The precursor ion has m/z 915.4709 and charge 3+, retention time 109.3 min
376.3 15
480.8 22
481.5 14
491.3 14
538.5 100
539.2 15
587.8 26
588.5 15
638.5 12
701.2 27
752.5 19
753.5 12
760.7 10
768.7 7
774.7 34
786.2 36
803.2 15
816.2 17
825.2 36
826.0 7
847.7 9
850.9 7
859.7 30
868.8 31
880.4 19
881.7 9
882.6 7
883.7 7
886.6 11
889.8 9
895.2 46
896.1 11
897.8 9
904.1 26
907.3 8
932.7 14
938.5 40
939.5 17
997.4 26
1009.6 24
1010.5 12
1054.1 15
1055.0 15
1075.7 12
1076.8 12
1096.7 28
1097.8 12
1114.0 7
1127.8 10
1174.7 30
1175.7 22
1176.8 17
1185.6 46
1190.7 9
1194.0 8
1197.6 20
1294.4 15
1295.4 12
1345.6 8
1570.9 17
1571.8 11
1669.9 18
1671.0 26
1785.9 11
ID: (tmt)-EK(tmt)EDDVPQ(deam)FTSAGENFDK(tmt)
How sure: highly likely
Could also be: nothing close
PTMs: a TMT 6/10/11-plex tag on the N-terminus, a TMT 6/10/11-plex tag on K2, deamidation on Q8 and a TMT 6/10/11-plex tag on K18
Monoisotopic mass: 2743.3797 Da
Precursor error: +4.1 ppm
Backbone bonds with an ion: 14 of 17
Precursor neutral mass: 2743.391 Da
Order not fixed by the main ion series: K2-D4, P7-Q8
Fragment annotation: 376.3 [y(1)], 480.8 [b(4)^2], 491.3 [y(2)], 538.5 [b(5)^2], 638.5 [y(3)], 701.2 [b(8)^2], 752.5 [y(4)], 753.5 [y(4) M+1], 774.7 [b(9)^2], 786.2 [y(12)^2], 825.2 [b(10)^2], 859.7 [b(11)-H2O^2], 868.8 [b(11)^2], 895.2 [b(12)-H2O^2], 904.1 [b(12)^2], 932.7 [b(13)^2], 938.5 [y(6)], 939.5 [y(6) M+1], 997.4 [b(14)^2], 1009.6 [y(7)], 1010.5 [y(7) M+1], 1054.1 [b(15)^2], 1075.7 [b(5)], 1096.7 [y(8)], 1097.8 [y(8) M+1], 1127.8 [b(16)^2], 1174.7 [b(6)], 1175.7 [b(6) M+1], 1194.0 [y(17)^2], 1197.6 [y(9)], 1570.9 [y(12)], 1571.8 [y(12) M+1], 1669.9 [y(13)]

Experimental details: Sample from Homo sapiens. Peptides were generated by digestion with trypsin. The mass spectrometer used was Orbitrap Fusion Lumos, with CID as the fragmentation method. Expect fragment mass errors of up to 0.5 m/z.